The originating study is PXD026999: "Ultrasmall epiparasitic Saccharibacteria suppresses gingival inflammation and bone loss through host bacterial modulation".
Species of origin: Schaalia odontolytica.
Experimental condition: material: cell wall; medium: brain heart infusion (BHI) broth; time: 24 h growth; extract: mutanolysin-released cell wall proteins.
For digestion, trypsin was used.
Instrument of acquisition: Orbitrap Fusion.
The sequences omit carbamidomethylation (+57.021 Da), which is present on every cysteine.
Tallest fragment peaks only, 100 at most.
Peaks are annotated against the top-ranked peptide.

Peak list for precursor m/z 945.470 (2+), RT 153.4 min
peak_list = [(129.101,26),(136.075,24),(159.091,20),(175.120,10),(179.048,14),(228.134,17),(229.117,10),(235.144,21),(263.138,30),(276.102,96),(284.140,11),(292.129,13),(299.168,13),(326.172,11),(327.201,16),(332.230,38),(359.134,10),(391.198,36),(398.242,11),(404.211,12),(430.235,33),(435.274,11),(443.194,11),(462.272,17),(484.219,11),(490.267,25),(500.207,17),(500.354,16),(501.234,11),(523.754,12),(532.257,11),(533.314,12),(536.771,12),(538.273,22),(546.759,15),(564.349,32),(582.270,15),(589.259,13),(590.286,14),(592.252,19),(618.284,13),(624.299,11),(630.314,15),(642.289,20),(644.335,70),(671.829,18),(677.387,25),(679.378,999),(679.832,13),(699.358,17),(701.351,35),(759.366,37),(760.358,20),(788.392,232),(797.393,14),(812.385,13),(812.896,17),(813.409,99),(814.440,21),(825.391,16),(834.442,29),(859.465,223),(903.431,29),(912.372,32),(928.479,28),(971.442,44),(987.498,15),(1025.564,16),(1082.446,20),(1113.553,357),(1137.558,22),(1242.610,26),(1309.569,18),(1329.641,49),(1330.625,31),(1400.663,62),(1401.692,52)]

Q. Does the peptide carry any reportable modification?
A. No.

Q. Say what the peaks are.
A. 404.211 y_4; 590.286 y_5; 788.392 y_7; 903.431 y_8; 1113.553 y_10; 1242.610 y_11; 1329.641 y_12; 1400.663 y_13; 263.138 b_2; 391.198 b_4; 490.267 b_5; 987.498 b_10; 129.101 y_1-18; 630.314 b_7-18; 759.366 b_8-18; 235.144 a_2; 462.272 a_5; 228.134 AGV internal; 292.129 YAG internal; 299.168 AGVA internal; 326.172 PID internal; 642.289 PTWDAA internal; 136.075 Imm-Y; 159.091 Imm-W

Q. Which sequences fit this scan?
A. VYAGVASEPIDPTWDAAK (prob. 99%)

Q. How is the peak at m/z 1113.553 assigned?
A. Ion: y_10. m/z: 1113.553. Corresponds to the last 10 residues (PIDPTWDAAK), charge 1+.

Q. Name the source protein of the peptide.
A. THAP4-like heme-binding domain-containing protein (APY09_03935, A0A0V8RZS4), residues 64 to 81; number of other genes with the same peptide: 2.

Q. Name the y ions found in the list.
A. y4, y5, y7, y8, y10, y11, y12 and y13.

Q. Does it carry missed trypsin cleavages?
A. No missed sites.